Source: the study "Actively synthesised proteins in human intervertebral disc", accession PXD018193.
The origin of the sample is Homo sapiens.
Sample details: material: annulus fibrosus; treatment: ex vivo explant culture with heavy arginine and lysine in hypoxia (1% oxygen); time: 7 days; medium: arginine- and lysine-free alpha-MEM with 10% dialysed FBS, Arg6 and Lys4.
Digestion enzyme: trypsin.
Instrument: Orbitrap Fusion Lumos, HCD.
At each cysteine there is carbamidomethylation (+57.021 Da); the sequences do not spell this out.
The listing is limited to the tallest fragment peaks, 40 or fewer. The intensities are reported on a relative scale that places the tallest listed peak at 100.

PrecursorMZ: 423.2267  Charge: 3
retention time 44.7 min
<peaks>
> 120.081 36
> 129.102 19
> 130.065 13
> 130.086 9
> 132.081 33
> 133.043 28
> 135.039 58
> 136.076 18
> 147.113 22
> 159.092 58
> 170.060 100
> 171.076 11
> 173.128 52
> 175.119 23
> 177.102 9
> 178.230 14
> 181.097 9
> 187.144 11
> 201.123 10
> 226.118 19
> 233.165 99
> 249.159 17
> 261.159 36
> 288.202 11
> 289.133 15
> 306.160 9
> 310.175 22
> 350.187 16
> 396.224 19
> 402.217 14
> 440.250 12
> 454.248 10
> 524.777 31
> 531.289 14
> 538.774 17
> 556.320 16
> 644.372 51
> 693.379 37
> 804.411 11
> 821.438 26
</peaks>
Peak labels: 120.081 immonium F, 159.092 immonium W, 306.160 a2, 538.774 b8-NH3++, 556.320 y5, 693.379 y6, 804.411 y7-NH3, 821.438 y7
Assignment: WFLQHRPQVG, good
Mods: none
Mass error: -3.1 ppm
Cleavages seen: 3 of 9
Precursor neutral mass: 1266.658 Da
Order not shown by the fragments: W1-L3, R6-G10